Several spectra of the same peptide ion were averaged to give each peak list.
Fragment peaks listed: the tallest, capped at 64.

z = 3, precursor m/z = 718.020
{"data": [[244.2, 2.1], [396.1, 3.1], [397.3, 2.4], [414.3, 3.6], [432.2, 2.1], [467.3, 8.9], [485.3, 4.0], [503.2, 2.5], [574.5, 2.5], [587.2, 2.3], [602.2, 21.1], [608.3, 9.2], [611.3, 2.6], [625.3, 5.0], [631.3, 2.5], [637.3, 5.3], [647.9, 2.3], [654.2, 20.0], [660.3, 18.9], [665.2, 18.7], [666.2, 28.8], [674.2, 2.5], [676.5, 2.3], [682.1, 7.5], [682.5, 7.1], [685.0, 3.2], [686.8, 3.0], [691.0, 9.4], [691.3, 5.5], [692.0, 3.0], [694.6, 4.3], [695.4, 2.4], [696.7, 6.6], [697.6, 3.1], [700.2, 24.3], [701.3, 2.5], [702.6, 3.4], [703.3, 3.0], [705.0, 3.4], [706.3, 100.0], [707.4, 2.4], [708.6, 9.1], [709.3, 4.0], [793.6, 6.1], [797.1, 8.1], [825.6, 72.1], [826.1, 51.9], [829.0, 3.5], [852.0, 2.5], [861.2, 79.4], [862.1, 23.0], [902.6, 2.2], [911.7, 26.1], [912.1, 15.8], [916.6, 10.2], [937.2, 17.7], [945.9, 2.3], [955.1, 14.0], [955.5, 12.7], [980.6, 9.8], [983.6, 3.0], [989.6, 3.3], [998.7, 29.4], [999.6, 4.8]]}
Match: GVSSTAGM[+15.9949]QATVASSTLFQHR
Estimated confidence: firm, 99%
Modified residues: oxidation on M8
Elemental formula: C89H146N28O32S
Calculated mass: 2151.0379 Da
Explained intensity: 41%
Source protein: Diphosphomevalonate decarboxylase (mvd1, O13963)
Protein positions: 208-228
Organism: Schizosaccharomyces pombe
Marked peaks: y_16++ 861.2 | y_15++ 825.6 | y_19++ 998.7 | y_19+++ 666.2 | y_17++ 911.7 | y_5 700.2 | y_18++ 955.1 | b_20-H2O++ 980.6 | y_17+++ 608.3 | y_14++ 797.1 | b_6-H2O 485.3 | b_6 503.2 | y_5 13C 701.3 | b_15++ 676.5 | y_4 587.2 | b_3 244.2 | b_5 432.2

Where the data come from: The origin of the sample is Schizosaccharomyces pombe. Precursor fragmentation: CID. The fragment scans are low resolution (about ±0.5 m/z).